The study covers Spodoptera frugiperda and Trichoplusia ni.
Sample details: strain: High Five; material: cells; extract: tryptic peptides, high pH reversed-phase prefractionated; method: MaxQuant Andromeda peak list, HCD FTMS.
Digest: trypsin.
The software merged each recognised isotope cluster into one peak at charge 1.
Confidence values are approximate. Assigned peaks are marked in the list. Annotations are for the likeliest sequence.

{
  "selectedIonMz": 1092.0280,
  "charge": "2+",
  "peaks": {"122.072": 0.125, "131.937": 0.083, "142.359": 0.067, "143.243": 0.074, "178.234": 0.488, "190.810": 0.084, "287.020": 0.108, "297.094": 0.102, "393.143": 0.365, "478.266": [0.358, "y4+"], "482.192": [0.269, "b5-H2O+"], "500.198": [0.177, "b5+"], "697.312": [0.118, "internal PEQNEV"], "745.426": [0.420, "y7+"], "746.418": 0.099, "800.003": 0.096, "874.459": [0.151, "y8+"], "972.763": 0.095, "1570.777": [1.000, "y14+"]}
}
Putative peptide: EPDSAIPEQNEVEPVAPSFK
Confidence: probable
Chemical formula: C96H147N23O35; Theoretical neutral mass: 2182.0430 Da; Precursor mass error: -0.7 ppm; Share of listed intensity explained: 58%; Bonds covered: 5 of 19; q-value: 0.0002; Taxon: Trichoplusia ni